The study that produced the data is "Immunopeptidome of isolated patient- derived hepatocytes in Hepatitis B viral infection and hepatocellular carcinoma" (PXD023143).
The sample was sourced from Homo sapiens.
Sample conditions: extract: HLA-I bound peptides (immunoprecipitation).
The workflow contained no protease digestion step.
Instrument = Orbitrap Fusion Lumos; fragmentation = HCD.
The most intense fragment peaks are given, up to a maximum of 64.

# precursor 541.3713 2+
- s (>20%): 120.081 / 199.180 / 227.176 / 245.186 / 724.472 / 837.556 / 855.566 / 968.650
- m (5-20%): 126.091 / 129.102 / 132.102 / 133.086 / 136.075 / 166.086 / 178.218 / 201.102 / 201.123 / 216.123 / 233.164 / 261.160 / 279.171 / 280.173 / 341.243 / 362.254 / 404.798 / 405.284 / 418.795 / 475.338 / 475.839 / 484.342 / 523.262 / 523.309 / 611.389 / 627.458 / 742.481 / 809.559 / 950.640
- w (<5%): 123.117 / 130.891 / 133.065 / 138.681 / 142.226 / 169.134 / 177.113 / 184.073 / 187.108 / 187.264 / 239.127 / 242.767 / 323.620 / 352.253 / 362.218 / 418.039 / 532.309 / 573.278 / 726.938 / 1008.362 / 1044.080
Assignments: 132.10 y1+ +L, 245.19 y2+ +L, 627.46 y5+ +LIR, 742.48 y6+ +D, 855.57 y7+ +I, 968.65 y8+ +L, 227.18 b2+ +LL, 837.56 b7+, 950.64 b8+ +L, 724.47 y6-H2O+, 199.18 a2+, 809.56 a7+
Hits:
#1 LLIDLIRLL (prob. 60%)
#2 ILRVIEILI (prob. 25%)
#3 ILKQLQIIL (prob. 10%)
Observed mass: 1080.728 Da